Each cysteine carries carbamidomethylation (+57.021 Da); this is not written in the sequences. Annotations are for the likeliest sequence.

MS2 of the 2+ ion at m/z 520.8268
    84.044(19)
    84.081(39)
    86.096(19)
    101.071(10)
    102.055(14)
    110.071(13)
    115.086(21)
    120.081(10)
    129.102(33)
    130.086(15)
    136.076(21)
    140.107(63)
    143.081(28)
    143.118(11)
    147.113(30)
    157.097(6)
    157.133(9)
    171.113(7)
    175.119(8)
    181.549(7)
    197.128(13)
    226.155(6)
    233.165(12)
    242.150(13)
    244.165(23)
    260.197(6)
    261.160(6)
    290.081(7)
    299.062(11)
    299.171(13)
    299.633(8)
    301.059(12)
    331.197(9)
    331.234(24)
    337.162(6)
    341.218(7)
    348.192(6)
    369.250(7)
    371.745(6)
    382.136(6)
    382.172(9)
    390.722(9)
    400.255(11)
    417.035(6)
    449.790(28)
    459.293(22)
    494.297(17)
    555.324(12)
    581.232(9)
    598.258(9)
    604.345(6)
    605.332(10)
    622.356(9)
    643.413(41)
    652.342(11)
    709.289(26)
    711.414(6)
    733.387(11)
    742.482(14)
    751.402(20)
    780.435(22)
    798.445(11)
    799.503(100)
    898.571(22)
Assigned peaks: 147.113 y1 +K | 459.293 y3 +K(prop)Q | 643.413 y4 +K(prop) | 742.482 y5 +V | 371.745 y5++ | 799.503 y6 +G | 400.255 y6++ | 898.571 y7 +V | 449.790 y7++ | 143.081 b2 +AA | 242.150 b3 +V | 299.171 b4 +G | 129.102 y1-H2O | 130.086 y1-NH3 | 115.086 a2 | 341.218 GVK(prop) internal | 84.044 Q-NH3 immonium | 84.081 K-NH3 immonium | 101.071 Q immonium
Possible peptides:
1. AAVGVK(prop)K(prop)QK, 0.85
2. another sequence or form, 0.15
PTMs: propionylation on K6 and propionylation on K7
Error: +0.1 ppm
Source protein: Large ribosomal subunit protein uL4 (RPL4, P36578)
Protein positions: 385-393

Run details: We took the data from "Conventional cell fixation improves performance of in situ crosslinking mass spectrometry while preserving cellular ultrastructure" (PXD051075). Organisms in this study: Escherichia coli and Homo sapiens. The sample: strain: A549; material: cells; treatment: 4% formaldehyde fixation; dose: 1 mM labeling reagent; time: 30 min labeling; medium: Ham's F-12K with 10% FBS. Digest: trypsin. How were the spectra acquired? On Orbitrap Eclipse, using HCD.